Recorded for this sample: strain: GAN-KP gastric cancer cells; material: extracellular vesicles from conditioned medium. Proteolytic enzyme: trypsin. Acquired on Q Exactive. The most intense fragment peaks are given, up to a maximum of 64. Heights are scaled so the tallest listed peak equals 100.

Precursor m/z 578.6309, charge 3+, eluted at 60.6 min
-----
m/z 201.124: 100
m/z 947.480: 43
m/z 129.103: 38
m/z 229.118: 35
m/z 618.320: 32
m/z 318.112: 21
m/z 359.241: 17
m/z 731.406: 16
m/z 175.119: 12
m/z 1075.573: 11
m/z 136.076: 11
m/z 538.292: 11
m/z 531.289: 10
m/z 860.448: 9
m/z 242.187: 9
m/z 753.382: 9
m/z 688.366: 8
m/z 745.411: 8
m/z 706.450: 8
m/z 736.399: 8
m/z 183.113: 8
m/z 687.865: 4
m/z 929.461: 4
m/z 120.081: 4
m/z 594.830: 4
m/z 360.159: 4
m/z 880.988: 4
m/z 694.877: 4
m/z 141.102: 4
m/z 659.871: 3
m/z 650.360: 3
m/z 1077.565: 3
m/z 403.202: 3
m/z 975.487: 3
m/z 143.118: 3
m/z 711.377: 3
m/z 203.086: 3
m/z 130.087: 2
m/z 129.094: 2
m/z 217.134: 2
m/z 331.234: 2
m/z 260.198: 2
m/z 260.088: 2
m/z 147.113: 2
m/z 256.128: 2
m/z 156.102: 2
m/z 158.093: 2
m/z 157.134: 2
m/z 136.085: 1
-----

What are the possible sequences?
DLMADLKSEISGDLAR
Probability: 99%

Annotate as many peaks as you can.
{"175.119": "y1", "359.241": "y3", "531.289": "y5", "618.320": "y6", "731.406": "y7", "860.448": "y8", "947.480": "y9", "1075.573": "y10", "538.292": "y10^2", "594.830": "y11^2", "687.865": "y13^2", "753.382": "y14^2", "229.118": "b2", "360.159": "b3", "158.093": "y1-17", "929.461": "y9-18", "201.124": "a2", "203.086": "internal MA", "242.187": "internal LK", "260.088": "internal SGD", "318.112": "internal MAD"}